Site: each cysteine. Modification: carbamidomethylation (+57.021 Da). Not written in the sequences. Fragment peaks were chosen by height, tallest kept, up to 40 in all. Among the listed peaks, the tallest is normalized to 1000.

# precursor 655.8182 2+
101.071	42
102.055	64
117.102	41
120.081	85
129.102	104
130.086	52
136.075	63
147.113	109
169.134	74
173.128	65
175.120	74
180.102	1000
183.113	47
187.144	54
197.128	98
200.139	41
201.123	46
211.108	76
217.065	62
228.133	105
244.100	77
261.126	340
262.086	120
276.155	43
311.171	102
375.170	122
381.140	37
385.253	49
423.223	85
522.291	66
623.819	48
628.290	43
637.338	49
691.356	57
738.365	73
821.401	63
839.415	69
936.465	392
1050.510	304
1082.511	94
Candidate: IM[+15.9949]NPTTDVFEK
Reliability: 99%
Error: -0.4 ppm; Backbone bonds with an ion: 8 of 10; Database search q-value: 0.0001; Measured neutral mass: 1309.622 Da; Stretches of unproven order: I1-M2, T6-D7
Identified fragments: E immonium (102.055), F immonium (120.081), y1-H2O+ (129.102), y1-NH3+ (130.086), y1+ (147.113), b2-CH4SO+ (197.128), b2+ (261.126), y2+ (276.155), b3-CH4SO+ (311.171), b3+ (375.170), y3+ (423.223), y4+ (522.291), p-CH4SO++ (623.819), y6+ (738.365), y7-H2O+ (821.401), y7+ (839.415), y8+ (936.465), y9+ (1050.510)

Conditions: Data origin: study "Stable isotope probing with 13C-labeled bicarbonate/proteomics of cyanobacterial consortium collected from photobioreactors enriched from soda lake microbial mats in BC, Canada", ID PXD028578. Recorded for this sample: organism: cyanobacterial consortium (Candidatus Phormidium alkaliphilum with heterotrophic bacteria); material: cell pellet; treatment: 13C-bicarbonate (2% 13C); setting: stirred photobioreactor, 16:8 h light:dark. The protease used was trypsin. MS2 spectra: HCD, acquired on Q Exactive.